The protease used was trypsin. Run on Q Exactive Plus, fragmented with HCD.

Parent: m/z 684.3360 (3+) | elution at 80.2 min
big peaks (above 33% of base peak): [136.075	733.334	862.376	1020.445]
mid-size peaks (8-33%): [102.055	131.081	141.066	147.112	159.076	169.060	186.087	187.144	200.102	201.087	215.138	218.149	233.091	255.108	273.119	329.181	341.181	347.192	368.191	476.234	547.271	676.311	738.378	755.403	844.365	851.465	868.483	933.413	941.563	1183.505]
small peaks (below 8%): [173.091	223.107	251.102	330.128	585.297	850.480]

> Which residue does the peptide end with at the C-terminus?
K = lysine.

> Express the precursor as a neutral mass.
Neutral mass: 2049.986 Da; formula: (m/z − 1.00728) × 3.

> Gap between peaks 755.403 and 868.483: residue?
Measured gap 113.080 versus residue mass 113.084: a match to leucine or isoleucine (L/I).

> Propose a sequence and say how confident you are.
1) ANSLAQLGLYSAEGEAEEAK (very strong)

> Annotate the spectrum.
102.055 E immonium
131.081 int SA-CO
136.075 Y immonium
141.066 int SA-H2O
147.112 y1
159.076 int SA
169.060 b2-NH3
173.091 int AE-CO
186.087 b2
200.102 int AQ
201.087 int AE
218.149 y2
223.107 int YS-CO
233.091 int YS-H2O
251.102 int YS
255.108 b3-H2O
273.119 b3
329.181 y3-H2O
330.128 int EAE
347.192 y3
368.191 b4-H2O
476.234 y4
547.271 y5
585.297 b6
676.311 y6
733.334 y7
738.378 b8-NH3
755.403 b8
844.365 y8-H2O
850.480 b9-H2O
851.465 b9-NH3
862.376 y8
868.483 b9
933.413 y9
1020.445 y10
1183.505 y11

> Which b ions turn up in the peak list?
b2, b3, b6, b8 and b9.

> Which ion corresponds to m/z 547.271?
mz=547.271; ion=y5; description=the last 5 residues (AEEAK), charge 1+

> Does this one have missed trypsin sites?
None present.